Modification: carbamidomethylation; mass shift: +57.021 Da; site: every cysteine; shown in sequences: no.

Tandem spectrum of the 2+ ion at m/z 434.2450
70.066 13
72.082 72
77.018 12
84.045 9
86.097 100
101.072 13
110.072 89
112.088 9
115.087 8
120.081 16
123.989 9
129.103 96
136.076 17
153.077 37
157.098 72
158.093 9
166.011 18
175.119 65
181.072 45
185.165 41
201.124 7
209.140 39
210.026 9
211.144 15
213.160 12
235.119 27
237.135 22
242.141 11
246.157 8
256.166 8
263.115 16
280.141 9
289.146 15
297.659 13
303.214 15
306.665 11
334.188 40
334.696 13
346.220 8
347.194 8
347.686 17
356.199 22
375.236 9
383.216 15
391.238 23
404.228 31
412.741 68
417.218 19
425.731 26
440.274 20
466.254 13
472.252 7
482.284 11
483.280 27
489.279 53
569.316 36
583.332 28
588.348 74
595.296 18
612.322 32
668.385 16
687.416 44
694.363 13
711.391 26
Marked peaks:
| m/z | ion |
|---|---|
| 175.119 | y1 |
| 375.236 | y3 |
| 489.279 | y4 |
| 588.348 | y5 |
| 687.416 | y6 |
| 181.072 | b1 |
| 280.141 | b2 |
| 158.093 | y1-17 |
| 472.252 | y4-17 |
| 153.077 | a1 |
| 425.731 | parent-17^2+ |
| 72.082 | imm V |
| 86.097 | imm L/I |
| 110.072 | imm H |
| 112.088 | imm R-17 |
Ranked matches:
  [Carbamyl]-HVVNSLR - 0.90
PTMs: carbamylation on the N-terminus
Molecular formula: C36H62N14O11
Error: +3.7 ppm
Matched intensity: 38%
Bonds covered: 5 of 6
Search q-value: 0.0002
Protein match: 4-hydroxy-3-methylbut-2-enyl diphosphate reductase (ispH, A0A0S4KTS8)
Organism: Candidatus Nitrospira
Measured neutral mass: 866.475 Da

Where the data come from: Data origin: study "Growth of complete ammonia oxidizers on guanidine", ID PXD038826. The sample was prepared from Candidatus Nitrospira inopinata. Proteomics of the comammox bacterium Nitrospira inopinata grown on guanidine or ammonium as sole substrate. The design compares protein expression between the two substrate treatments, with replicate cultures. The digestion used trypsin. The peptide ions were fragmented by HCD; the mass spectrometer was Q Exactive HF.